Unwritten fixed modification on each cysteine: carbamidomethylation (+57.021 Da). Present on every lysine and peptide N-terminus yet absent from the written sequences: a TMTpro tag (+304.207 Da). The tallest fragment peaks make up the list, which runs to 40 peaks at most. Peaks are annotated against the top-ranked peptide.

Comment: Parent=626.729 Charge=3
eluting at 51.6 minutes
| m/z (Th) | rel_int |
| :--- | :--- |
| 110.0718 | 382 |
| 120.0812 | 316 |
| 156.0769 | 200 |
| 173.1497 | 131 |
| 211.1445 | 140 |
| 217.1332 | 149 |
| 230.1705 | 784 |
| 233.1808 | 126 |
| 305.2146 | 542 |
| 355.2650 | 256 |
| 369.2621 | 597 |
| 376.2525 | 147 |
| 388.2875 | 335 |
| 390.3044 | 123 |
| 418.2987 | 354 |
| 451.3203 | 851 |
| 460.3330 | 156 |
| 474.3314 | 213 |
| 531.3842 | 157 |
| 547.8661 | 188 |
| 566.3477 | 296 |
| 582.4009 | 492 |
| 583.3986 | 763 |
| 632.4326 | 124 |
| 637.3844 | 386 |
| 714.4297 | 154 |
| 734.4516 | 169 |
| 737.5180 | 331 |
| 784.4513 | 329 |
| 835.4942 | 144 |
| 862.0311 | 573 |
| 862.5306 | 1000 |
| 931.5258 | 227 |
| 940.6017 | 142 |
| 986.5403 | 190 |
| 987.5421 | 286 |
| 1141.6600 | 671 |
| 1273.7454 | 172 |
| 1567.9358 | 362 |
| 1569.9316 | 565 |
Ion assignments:
ion	m/z
y1	451.3203
y2	566.3477
y3	637.3844
y4	784.4513
y5	931.5258
y7	1141.6600
b1	737.5180
b1^2+	369.2621
b3^2+	474.3314
b4^2+	547.8661
b7^2+	714.4297
F immonium	120.0812
intact tag	305.2146
Sequence: KPLFFADK (firm, 99%)
Modifications: only the fixed ones; Theoretical neutral mass: 1877.1596 Da; Matched intensity: 38%; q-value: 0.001; Protein's organism: Homo sapiens; Neutral mass: 1877.165 Da; Termini: one end was not made by the enzyme; Order not fixed by the main ion series: P2-L3

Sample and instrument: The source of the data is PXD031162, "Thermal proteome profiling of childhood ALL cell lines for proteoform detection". Sample species: Homo sapiens. Sample conditions: material: cells; health: childhood B cell precursor acute lymphoblastic leukemia; extract: soluble protein after heat treatment; fraction: 55. Protease used: trypsin. Peptides were fragmented with HCD and the spectra were recorded on Q Exactive HF.